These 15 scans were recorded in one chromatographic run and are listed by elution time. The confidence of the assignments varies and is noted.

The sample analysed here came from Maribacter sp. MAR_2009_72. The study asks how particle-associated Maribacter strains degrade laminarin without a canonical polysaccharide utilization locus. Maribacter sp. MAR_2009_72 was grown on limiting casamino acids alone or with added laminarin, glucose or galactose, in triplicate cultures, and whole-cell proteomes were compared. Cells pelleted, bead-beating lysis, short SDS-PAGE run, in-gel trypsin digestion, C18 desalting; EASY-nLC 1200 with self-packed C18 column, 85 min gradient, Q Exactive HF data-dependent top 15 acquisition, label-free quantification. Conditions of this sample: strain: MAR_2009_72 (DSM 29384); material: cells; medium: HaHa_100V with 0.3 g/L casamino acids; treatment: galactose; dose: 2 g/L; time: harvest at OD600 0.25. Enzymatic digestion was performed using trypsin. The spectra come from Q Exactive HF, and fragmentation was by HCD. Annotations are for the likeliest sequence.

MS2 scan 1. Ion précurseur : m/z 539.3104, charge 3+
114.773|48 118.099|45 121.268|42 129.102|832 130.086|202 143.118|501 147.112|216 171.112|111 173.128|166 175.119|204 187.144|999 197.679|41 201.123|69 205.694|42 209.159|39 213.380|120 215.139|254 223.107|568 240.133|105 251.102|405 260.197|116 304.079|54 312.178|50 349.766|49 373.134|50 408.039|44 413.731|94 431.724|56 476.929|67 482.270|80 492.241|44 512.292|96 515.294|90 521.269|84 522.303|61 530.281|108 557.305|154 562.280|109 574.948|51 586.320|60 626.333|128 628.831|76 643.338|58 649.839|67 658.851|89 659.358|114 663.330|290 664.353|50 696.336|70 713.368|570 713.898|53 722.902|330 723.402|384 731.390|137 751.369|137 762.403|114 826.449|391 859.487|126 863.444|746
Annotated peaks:
y1-H2O: 129.10
y1-NH3: 130.09
a2: 143.12
y1: 147.11
b2: 171.11
y2: 260.20
y12(3+): 482.27
y13(3+): 515.29
b11(2+): 628.83
b6: 643.34
y11(2+): 658.85
y11(2+) isotope: 659.36
y12-H2O(2+): 713.90
y12(2+): 722.90
y12(2+) isotope: 723.40
y6: 731.39
y7: 859.49
Candidate sequences:
1. AVKENTLKDEQVLK isolated at M+1	99%
Theoretical neutral mass: 1613.8988 Da
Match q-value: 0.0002
Stretches of unproven order: E4-T6, D9-Q11

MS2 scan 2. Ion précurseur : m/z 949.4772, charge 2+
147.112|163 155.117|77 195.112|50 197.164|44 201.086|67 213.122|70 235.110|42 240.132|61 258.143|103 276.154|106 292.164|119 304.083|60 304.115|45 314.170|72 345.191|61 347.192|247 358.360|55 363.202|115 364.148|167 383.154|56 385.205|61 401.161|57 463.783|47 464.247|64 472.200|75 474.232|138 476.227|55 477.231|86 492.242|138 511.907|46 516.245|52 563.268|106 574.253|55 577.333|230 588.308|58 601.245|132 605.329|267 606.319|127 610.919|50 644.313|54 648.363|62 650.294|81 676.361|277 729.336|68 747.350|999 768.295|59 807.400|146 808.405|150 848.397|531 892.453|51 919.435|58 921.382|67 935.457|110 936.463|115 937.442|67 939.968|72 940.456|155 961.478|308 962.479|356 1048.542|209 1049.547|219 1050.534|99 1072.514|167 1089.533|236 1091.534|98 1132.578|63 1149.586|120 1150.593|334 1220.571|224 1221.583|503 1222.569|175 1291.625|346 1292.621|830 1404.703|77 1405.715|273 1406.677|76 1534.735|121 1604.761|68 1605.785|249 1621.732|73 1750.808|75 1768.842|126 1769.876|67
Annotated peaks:
y1: 147.11
internal AE: 201.09
y2-H2O: 258.14
y2: 276.15
b2: 292.16
internal AEI: 314.17
b3-H2O: 345.19
y3: 347.19
b3: 363.20
internal YAE: 364.15
internal AEIA: 385.21
internal PSSE: 401.16
a4: 464.25
internal PSSEA: 472.20
b4-H2O: 474.23
y4: 476.23
internal YAEI: 477.23
b4: 492.24
y5: 563.27
a5: 577.33
b5-NH3: 588.31
internal PSSEAE: 601.25
b5: 605.33
y6: 650.29
b6: 676.36
y7-H2O: 729.34
y7: 747.35
b7: 807.40
b7 isotope: 808.41
y8: 848.40
b8: 935.46
b8 isotope: 936.46
precursor-NH3(2+): 939.97
y9: 961.48
y9 isotope: 962.48
b9: 1048.54
b9 isotope: 1049.55
y10-NH3: 1072.51
y10: 1089.53
b10-NH3: 1132.58
b10: 1149.59
b10 isotope: 1150.59
y11: 1220.57
y11 isotope: 1221.58
y12: 1291.63
y12 isotope: 1292.62
y13: 1404.70
y13 isotope: 1405.72
y15: 1604.76
y16-NH3: 1750.81
Candidate sequences:
1. KYAEIAMQITPSSEAEK isolated at M+2	99%
Theoretical neutral mass: 1894.9346 Da
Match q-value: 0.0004
Stretches of unproven order: K1-Y2

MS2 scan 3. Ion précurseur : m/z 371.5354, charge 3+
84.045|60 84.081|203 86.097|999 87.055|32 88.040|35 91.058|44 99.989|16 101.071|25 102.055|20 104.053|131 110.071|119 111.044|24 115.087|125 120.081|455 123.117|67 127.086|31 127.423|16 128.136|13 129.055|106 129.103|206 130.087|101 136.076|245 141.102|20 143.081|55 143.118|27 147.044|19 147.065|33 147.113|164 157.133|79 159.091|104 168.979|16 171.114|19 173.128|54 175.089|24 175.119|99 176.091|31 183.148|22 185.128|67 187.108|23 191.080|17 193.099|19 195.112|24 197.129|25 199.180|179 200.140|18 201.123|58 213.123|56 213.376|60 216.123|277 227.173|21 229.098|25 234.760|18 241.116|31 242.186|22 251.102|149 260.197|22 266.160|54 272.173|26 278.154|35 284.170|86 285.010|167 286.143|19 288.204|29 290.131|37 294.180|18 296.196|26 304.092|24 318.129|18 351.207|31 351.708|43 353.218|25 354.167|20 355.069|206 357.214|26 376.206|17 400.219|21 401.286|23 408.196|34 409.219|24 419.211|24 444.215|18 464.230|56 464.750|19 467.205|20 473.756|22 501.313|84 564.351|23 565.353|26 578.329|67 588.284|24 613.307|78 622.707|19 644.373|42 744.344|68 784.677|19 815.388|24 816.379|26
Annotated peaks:
imm K-NH3: 84.08
imm L/I: 86.10
imm M: 104.05
imm H: 110.07
y1-H2O: 129.10
y1-NH3: 130.09
y1: 147.11
imm W: 159.09
a2: 199.18
b2: 227.17
y2-H2O: 266.16
y2: 284.17
y6(2+): 408.20
y3-H2O: 409.22
internal WE(me)H: 467.21
y4: 613.31
y5: 744.34
y6: 815.39
Candidate sequences:
1. LIAAMWE(me)HK	75%

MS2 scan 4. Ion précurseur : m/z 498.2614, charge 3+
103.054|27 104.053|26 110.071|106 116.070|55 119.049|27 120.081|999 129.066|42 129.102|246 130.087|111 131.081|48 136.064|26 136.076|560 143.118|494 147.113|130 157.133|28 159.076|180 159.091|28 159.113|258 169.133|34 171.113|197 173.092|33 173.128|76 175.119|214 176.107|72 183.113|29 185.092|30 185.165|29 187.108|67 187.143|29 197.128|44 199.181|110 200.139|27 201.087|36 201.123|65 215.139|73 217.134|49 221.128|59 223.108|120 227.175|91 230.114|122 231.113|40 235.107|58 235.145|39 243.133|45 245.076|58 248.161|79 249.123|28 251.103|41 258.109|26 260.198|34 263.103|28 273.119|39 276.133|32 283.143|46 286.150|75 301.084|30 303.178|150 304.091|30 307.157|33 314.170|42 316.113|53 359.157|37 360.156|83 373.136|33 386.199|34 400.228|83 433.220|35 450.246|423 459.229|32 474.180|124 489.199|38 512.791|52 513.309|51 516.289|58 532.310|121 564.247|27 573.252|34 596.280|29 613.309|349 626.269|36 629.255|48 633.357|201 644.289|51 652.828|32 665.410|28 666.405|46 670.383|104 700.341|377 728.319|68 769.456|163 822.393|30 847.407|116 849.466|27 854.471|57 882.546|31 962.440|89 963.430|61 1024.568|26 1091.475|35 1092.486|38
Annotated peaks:
y2-NH3(2+): 116.07
imm F: 120.08
y1-H2O: 129.10
y1-NH3: 130.09
y1: 147.11
a2: 169.13
b2: 197.13
y2: 248.16
internal TGN: 273.12
internal PFD: 360.16
b4: 459.23
internal PFDE: 489.20
y5: 532.31
y6: 633.36
b7-H2O: 728.32
Candidate sequences:
1. VPFDEGTLTGNITK isolated at M+1	80%

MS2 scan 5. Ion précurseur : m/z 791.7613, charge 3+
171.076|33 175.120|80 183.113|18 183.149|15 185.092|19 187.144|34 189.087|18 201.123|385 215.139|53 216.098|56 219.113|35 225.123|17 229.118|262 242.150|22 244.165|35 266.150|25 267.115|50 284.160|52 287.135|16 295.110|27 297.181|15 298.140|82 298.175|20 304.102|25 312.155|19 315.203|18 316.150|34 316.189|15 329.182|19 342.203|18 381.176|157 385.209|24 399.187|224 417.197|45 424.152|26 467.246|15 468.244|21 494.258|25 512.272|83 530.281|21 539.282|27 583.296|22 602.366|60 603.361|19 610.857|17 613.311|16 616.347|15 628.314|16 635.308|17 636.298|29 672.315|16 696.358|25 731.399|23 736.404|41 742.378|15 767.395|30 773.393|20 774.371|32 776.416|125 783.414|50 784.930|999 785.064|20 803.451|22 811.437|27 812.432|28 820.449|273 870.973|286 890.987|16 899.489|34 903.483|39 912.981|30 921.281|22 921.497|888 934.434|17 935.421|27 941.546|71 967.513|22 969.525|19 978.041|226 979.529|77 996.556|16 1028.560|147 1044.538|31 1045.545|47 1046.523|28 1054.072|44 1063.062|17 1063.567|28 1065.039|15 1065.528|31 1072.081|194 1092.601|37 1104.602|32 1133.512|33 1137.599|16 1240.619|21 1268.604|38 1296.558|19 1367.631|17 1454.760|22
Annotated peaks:
internal ST-H2O: 171.08
y1: 175.12
internal TI-CO: 187.14
internal ST: 189.09
a2: 201.12
internal TI: 215.14
internal SQ: 216.10
b2: 229.12
internal APP: 266.15
b3-H2O: 298.14
internal TIT-H2O: 298.18
b3: 316.15
internal TIT: 316.19
b4-H2O: 399.19
b4: 417.20
b5-H2O: 512.27
b5: 530.28
y5: 602.37
y6: 731.40
y12(2+): 736.40
y13-NH3(2+): 776.42
y13(2+): 784.93
y14-H2O(2+): 811.44
y14(2+): 820.45
y15(2+): 870.97
y16-NH3(2+): 912.98
y16(2+): 921.50
y8: 941.55
y17-NH3(2+): 969.53
y17(2+): 978.04
y18(2+): 1028.56
y19-NH3(2+): 1063.57
y19(2+): 1072.08
y9: 1104.60
Candidate sequences:
1. DLSTITTAPPNRYPIESQVIR isolated at M+2	99%
Theoretical neutral mass: 2370.2543 Da
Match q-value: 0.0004
Source protein: Transcription-repair-coupling factor (mfd, A0ABY0UV44)
Stretches of unproven order: D1-L2, P10-R12, P14-I15, S17-I20

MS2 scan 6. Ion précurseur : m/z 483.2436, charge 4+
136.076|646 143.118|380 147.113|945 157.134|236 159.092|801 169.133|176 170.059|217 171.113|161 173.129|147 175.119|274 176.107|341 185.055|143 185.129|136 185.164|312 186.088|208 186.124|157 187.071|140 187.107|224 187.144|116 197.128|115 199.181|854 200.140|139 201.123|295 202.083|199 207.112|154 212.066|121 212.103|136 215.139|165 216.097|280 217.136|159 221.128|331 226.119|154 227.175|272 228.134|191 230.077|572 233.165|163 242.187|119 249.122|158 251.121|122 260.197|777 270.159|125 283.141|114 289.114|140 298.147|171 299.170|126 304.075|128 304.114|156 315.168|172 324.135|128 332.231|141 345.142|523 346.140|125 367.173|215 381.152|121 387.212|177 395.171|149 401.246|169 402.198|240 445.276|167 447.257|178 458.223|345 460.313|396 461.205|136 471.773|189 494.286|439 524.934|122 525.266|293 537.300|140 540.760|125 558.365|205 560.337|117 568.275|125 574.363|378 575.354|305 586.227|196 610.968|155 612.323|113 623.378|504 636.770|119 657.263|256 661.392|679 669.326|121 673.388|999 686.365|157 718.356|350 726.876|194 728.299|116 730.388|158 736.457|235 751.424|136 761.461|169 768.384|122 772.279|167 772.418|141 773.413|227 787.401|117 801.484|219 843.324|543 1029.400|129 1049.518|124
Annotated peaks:
imm Y: 136.08
a2: 143.12
y1: 147.11
imm W: 159.09
b2: 171.11
y2-H2O: 242.19
y2: 260.20
internal IAN: 299.17
internal N(deam)AHG: 381.15
internal AN(deam)AH: 395.17
y7(2+): 401.25
y4: 445.28
y8(2+): 494.29
y13(3+): 525.27
y5: 558.37
y16(3+): 610.97
y6: 673.39
y7: 801.48
Candidate sequences:
1. VAN(deam)AHGYDNWKDIANIK	35%
2. VANAHGYDN(deam)WKDIANIK	25%
3. VANAHGYDNWKDIANIK isolated at M+1	25%

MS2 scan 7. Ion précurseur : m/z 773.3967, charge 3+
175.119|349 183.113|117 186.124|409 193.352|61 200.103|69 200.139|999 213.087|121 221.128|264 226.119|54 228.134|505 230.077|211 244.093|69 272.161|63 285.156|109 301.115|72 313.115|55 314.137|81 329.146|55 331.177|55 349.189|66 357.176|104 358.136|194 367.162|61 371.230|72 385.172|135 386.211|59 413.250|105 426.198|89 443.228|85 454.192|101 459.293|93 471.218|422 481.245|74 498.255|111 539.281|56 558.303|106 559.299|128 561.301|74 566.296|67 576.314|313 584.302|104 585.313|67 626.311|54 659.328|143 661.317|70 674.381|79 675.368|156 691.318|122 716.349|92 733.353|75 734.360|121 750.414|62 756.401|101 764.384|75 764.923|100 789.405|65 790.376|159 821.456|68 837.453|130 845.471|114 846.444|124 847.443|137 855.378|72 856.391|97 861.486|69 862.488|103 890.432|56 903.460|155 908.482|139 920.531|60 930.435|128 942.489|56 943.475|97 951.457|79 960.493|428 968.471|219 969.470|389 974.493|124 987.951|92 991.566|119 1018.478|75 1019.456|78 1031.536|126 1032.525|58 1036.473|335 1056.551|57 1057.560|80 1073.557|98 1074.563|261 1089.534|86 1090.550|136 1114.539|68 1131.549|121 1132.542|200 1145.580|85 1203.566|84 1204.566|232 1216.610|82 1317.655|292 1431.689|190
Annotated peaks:
b2-NH3: 226.12
y4-NH3: 371.23
y8-NH3(2+): 386.21
b8-H2O(2+): 443.23
y5: 459.29
y7: 675.37
y16-NH3(2+): 756.40
b7: 790.38
y9: 845.47
b8: 903.46
b18(2+): 930.44
y10-H2O: 942.49
y10-NH3: 943.48
y10: 960.49
b9: 974.49
y11: 1031.54
y12: 1145.58
y13: 1216.61
Candidate sequences:
1. NKFVDDALAQANAN(deam)GITDAGALK	85%
Theoretical neutral mass: 2317.1550 Da
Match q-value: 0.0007
Stretches of unproven order: N1-A7, G15-I16, T17-D18, A19-K23

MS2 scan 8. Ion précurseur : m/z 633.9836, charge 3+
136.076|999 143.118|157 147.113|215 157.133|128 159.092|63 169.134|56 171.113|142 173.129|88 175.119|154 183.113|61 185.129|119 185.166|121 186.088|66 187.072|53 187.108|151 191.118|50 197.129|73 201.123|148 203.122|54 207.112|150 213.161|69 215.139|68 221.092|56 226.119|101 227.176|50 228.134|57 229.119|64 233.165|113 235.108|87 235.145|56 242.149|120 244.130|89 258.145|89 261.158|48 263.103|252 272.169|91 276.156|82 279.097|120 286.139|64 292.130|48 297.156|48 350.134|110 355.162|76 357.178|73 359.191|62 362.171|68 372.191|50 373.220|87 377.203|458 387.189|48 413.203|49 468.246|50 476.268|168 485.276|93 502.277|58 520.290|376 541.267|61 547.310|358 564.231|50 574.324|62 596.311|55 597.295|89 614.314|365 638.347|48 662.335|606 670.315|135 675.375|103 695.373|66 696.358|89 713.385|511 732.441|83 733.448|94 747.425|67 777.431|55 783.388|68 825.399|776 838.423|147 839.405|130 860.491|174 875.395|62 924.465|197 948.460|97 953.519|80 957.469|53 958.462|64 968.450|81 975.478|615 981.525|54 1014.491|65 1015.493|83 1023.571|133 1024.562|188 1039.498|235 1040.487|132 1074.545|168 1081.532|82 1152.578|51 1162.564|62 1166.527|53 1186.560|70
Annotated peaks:
imm Y: 136.08
internal AV-CO: 143.12
y1: 147.11
internal AV: 171.11
internal VT-CO: 173.13
internal VT-H2O: 183.11
internal DA: 187.07
internal VT: 201.12
b2-H2O: 226.12
internal DL: 229.12
internal FD-CO: 235.11
internal LQ: 242.15
b2: 244.13
y2-H2O: 258.15
internal FD: 263.10
y2: 276.16
internal YD: 279.10
internal DAV: 286.14
internal YDA: 350.13
internal DLQ: 357.18
y3-H2O: 359.19
internal VFD: 362.17
y3: 377.20
internal DAVT: 387.19
y7(2+): 413.20
b4-NH3: 468.25
y4: 476.27
b4: 485.28
y5: 547.31
b5-H2O: 596.31
b5-NH3: 597.30
b5: 614.31
y6: 662.34
b6-H2O: 695.37
b6-NH3: 696.36
b6: 713.39
y7: 825.40
y8: 924.47
b8-H2O: 957.47
b8-NH3: 958.46
b8: 975.48
y9: 1039.50
b9: 1074.55
y10: 1186.56
Candidate sequences:
1. KDLQEVFDVYDAVTEK isolated at M+1	99%
Theoretical neutral mass: 1897.9309 Da
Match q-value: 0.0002
Source protein: Uncharacterized protein (SAMN05192540_0664, A0A1H4JZP9)
Stretches of unproven order: K1-D2, L3-Q4

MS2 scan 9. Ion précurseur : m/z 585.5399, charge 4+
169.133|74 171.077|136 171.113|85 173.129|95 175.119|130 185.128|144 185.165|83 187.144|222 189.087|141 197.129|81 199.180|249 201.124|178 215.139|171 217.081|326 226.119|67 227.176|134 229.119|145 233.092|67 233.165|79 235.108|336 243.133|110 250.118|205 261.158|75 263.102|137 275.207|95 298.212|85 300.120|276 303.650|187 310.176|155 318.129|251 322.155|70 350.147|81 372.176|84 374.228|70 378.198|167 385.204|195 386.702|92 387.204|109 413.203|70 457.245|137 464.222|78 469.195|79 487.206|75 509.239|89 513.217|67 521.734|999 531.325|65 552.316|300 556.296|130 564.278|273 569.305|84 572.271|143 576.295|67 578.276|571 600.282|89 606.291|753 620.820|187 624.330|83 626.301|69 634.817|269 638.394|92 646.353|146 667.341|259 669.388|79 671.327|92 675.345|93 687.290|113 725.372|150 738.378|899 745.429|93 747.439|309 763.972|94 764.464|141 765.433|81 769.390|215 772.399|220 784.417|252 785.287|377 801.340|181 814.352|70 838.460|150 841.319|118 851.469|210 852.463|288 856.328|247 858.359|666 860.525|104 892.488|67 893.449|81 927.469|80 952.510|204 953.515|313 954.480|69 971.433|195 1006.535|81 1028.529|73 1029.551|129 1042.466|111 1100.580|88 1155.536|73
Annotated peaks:
a2: 235.11
b2: 263.10
y2: 310.18
y3: 457.25
b8(2+): 464.22
b9-NH3(2+): 513.22
b9(2+): 521.73
y4: 572.27
b10(2+): 578.28
b11-NH3(2+): 626.30
b11(2+): 634.82
b12-H2O(2+): 675.35
y5: 687.29
b14(2+): 769.39
y6: 801.34
b7: 814.35
y7: 858.36
y8: 971.43
b9: 1042.47
b10: 1155.54
Candidate sequences:
1. DFNKDGHLDILVLGNDDFYK isolated at M+1	99%
Theoretical neutral mass: 2337.1277 Da
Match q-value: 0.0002
Stretches of unproven order: D1-F2, N3-H7, Y19-K20

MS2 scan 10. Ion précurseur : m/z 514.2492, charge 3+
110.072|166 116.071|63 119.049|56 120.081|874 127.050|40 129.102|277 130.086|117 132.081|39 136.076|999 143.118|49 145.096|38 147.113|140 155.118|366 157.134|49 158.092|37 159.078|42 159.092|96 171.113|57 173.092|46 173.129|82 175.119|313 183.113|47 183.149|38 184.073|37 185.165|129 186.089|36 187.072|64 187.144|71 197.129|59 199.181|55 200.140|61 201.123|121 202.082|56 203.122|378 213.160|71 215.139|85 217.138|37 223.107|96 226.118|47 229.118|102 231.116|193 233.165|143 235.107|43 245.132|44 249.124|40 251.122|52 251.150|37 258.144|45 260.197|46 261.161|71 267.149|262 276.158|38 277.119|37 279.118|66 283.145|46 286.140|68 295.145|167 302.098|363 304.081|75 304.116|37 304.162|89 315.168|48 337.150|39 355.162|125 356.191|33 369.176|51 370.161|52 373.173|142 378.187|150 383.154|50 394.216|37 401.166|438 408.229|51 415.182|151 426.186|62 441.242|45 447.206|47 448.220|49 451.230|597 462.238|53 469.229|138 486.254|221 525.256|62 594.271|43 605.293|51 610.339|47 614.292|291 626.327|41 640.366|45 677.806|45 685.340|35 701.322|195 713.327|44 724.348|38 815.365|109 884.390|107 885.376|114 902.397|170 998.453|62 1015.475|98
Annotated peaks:
imm F: 120.08
imm Y: 136.08
y1-NH3: 158.09
internal LS-CO: 173.13
y1: 175.12
internal LS-H2O: 183.11
internal SN-H2O: 184.07
internal LS: 201.12
internal SN: 202.08
a2: 203.12
y3(2+): 226.12
b2: 231.12
internal FL-CO: 233.17
internal FE-CO: 249.12
internal MF-CO: 251.12
internal FL: 261.16
internal FF-CO: 267.15
internal FE: 277.12
internal MF: 279.12
internal FF: 295.15
y2: 304.16
internal LSN: 315.17
b3: 378.19
internal FFL: 408.23
internal MFF: 426.19
y3: 451.23
internal FLSN: 462.24
b4: 525.26
y4: 614.29
y5: 701.32
y6: 815.37
y7-H2O: 884.39
y7-NH3: 885.38
y7: 902.40
y8-NH3: 998.45
y8: 1015.48
Candidate sequences:
1. VMFFLSNSYFER isolated at M+1	99%
Theoretical neutral mass: 1538.7228 Da
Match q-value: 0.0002
Stretches of unproven order: V1-M2

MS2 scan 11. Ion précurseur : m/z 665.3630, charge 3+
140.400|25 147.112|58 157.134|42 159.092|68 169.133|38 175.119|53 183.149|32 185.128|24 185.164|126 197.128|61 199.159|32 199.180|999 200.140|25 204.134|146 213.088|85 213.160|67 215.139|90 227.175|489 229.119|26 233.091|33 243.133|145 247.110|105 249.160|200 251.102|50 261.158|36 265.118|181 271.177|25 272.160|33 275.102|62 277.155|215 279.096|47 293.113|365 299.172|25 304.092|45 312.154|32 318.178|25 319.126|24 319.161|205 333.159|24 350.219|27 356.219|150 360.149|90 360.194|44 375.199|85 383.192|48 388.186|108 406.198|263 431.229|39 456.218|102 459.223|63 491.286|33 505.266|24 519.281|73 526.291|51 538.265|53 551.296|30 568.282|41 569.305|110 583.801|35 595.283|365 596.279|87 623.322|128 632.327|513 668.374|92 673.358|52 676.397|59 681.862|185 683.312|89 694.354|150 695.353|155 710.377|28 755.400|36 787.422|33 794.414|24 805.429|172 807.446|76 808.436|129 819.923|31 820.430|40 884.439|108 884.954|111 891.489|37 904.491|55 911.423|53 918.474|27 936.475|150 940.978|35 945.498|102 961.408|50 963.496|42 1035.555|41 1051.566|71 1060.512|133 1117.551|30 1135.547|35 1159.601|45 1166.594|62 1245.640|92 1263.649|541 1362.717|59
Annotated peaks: no assignments
Candidate sequences: unidentified

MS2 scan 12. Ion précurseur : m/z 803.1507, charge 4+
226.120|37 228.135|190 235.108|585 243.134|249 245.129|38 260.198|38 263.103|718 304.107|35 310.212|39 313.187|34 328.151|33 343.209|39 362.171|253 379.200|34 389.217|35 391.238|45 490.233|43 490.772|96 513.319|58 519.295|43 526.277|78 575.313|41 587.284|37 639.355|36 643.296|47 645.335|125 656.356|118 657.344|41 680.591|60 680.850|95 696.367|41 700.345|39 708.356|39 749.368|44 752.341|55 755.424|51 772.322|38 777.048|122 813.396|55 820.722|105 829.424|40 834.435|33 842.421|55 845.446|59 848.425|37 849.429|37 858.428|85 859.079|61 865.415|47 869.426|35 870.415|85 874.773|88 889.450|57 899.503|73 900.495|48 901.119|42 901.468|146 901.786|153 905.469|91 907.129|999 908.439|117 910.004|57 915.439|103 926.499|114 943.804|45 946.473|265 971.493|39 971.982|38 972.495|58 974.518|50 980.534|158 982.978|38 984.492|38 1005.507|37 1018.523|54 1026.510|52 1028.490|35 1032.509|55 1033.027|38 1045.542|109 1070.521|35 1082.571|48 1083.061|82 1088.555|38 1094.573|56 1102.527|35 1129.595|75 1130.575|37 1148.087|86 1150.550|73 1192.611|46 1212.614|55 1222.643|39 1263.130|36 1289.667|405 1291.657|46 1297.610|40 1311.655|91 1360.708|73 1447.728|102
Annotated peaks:
internal QP: 226.12
internal VQ: 228.14
a2: 235.11
internal EL: 243.13
y2: 260.20
b2: 263.10
internal PTE: 328.15
b3: 362.17
y3: 391.24
b4: 490.23
y8(2+): 490.77
y4: 519.30
b5: 587.28
y5: 656.36
y6: 755.42
y21(3+): 842.42
y22(3+): 874.77
y23(3+): 907.13
y15(2+): 910.00
y16(2+): 974.52
y8: 980.53
y18(2+): 1082.57
y9: 1094.57
y19(2+): 1148.09
y20(2+): 1212.61
y10: 1222.64
y21(2+): 1263.13
y22(2+): 1311.66
Candidate sequences:
1. DFVQPPTEMTDELRDIVQNPQVHQMLK isolated at M+1	99%
Theoretical neutral mass: 3207.5693 Da
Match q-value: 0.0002
Stretches of unproven order: D1-F2, T10-D11, L13-V17, P20-Q21, L26-K27

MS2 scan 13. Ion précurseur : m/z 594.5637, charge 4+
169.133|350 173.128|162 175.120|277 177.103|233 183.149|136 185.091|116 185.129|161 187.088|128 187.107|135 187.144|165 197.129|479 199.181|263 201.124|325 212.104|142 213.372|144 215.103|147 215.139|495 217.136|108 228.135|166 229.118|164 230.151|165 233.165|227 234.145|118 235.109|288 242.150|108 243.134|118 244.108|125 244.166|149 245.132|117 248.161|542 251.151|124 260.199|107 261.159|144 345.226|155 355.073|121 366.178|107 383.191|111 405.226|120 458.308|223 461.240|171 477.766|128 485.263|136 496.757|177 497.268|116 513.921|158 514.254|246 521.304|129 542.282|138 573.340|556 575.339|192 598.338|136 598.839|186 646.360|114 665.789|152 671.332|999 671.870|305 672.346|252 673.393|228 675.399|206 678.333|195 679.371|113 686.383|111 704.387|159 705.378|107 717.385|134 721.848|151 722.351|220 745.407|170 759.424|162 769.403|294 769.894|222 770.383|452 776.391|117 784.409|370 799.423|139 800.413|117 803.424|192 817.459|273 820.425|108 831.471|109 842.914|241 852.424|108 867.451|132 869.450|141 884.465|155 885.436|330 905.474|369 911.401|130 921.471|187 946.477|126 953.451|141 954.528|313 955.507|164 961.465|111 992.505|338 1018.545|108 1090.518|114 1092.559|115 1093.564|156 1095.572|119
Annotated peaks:
y2-H2O: 230.15
y2: 248.16
y8(2+): 477.77
b4: 485.26
y12(3+): 497.27
y5: 575.34
y10(2+): 598.34
y10(2+) isotope: 598.84
b6: 671.33
y11(2+): 671.87
y6-H2O: 686.38
y6: 704.39
y12(2+): 745.41
b13-H2O(2+): 770.38
y7: 817.46
b8: 885.44
y8: 954.53
Candidate sequences:
1. KLQDGEVDFFLQHLEVLDTK isolated at M+1	70%
2. KLQDGQ(deam)VDFFLQHLEVLDTK isolated at M+1	15%

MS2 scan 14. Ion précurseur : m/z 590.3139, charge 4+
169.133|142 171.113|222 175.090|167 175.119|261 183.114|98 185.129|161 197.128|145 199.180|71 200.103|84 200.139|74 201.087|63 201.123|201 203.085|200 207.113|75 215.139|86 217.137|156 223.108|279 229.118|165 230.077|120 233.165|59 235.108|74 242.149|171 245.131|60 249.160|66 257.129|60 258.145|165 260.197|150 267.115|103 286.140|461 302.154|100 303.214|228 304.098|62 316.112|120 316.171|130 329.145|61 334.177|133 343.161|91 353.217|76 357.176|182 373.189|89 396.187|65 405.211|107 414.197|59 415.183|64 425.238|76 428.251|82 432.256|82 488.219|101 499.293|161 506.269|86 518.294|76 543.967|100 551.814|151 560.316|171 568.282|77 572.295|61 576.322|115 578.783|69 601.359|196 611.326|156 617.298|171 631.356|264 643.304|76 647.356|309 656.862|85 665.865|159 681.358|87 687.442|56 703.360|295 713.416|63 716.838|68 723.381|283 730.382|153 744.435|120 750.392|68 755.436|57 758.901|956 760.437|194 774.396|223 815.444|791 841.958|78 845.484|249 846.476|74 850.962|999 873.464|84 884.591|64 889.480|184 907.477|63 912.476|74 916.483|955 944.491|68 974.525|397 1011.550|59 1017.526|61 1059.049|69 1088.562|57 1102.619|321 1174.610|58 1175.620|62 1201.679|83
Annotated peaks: no assignments
Candidate sequences: unknown

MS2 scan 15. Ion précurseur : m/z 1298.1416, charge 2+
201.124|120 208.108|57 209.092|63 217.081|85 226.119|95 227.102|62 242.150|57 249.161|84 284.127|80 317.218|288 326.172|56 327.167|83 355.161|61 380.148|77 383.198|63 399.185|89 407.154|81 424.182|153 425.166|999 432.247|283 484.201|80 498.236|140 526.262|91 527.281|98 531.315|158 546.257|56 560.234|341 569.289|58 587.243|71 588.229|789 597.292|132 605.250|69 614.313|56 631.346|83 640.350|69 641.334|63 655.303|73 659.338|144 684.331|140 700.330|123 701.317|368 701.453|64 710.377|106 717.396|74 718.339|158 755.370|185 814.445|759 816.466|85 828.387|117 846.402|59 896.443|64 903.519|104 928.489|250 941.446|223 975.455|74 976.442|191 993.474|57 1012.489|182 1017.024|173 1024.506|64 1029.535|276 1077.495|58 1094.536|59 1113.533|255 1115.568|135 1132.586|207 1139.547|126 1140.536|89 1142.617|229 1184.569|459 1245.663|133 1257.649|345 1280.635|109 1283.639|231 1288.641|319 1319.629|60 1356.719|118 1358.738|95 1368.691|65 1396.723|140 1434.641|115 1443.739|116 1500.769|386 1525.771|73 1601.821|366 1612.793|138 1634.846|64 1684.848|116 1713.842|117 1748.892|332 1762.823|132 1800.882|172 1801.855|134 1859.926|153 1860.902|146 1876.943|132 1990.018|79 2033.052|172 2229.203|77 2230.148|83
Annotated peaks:
b2-H2O: 208.11
b2-NH3: 209.09
internal TD: 217.08
b2: 226.12
internal LQ: 242.15
y3: 317.22
b3: 327.17
internal TDY: 380.15
b4-H2O: 424.18
b4-NH3: 425.17
y4: 432.25
internal PWVD: 498.24
y5: 531.32
b5-H2O: 587.24
b5-NH3: 588.23
b5: 605.25
b6-H2O: 700.33
b6-NH3: 701.32
y6: 717.40
b6: 718.34
y7: 814.45
b7-H2O: 828.39
b7: 846.40
y8: 928.49
b8-H2O: 975.46
b8-NH3: 976.44
b8: 993.47
y9: 1029.54
b9-NH3: 1077.50
y10: 1142.62
y11: 1257.65
precursor-H2O(2+): 1288.64
b12-H2O: 1319.63
y12: 1356.72
b13-H2O: 1434.64
y13: 1443.74
y14: 1500.77
y15: 1601.82
y16: 1748.89
b16-H2O: 1762.82
y17-NH3: 1859.93
y17: 1876.94
y18: 1990.02
Candidate sequences:
1. QPTDYLQFTGSVDITNPWVDGLK isolated at M+1	99%
Theoretical neutral mass: 2593.2700 Da
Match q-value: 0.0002
Stretches of unproven order: Q1-P2, D4-Y5, G21-K23